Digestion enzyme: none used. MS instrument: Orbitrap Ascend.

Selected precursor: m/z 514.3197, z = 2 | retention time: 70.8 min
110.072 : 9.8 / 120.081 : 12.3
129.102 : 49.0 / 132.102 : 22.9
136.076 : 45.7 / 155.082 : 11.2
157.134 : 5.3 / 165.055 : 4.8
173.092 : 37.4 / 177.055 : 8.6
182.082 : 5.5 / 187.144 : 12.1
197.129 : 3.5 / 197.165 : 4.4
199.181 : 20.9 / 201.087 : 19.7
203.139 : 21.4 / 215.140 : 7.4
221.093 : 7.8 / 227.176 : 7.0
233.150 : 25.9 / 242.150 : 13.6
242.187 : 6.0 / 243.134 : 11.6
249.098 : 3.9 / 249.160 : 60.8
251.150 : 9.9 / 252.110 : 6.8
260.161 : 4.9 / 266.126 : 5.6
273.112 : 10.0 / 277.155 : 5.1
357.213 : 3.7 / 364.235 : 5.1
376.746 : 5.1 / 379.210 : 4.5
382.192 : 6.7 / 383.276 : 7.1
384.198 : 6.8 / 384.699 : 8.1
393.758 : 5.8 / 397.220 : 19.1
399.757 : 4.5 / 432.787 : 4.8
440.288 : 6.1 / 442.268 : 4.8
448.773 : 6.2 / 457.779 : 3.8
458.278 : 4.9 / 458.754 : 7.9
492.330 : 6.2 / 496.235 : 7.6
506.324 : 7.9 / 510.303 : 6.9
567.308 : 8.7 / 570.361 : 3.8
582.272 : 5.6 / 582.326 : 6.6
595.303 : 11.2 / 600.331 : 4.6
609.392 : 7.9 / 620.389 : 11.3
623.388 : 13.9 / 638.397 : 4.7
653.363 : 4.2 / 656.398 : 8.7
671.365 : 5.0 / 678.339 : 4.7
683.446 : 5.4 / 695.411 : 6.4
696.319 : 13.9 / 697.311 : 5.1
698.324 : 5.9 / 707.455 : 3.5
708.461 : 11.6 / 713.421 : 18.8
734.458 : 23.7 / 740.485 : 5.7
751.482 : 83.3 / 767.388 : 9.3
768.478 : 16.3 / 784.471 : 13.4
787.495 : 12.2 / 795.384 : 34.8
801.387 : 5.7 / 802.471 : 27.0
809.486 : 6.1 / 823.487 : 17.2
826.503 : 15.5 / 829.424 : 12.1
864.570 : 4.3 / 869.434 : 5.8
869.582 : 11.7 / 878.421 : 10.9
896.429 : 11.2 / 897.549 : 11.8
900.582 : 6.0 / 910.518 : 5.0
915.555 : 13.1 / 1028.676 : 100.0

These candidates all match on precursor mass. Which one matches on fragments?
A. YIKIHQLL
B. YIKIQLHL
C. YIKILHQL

YIKILHQL, labeled C.

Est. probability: 99%
Labelled peaks: 132.102: y1, 260.161: y2, 397.220: y3, 510.303: y4, 623.388: y5, 751.482: y6, 864.570: y7, 432.787: y7++, 277.155: b2, 768.478: b6, 448.773: b7++, 242.150: y2-H2O, 243.134: y2-NH3, 379.210: y3-H2O, 734.458: y6-NH3, 249.160: a2, 740.485: a6, 364.235: ILH internal, 492.330: KILH internal, 110.072: imm(H), 136.076: imm(Y)
Likely also present: AEMLHNVTL [z=2] - 201.087: b2, 233.150: y2, 582.272: b5, 696.319: b6, 795.384: b7, 896.429: b8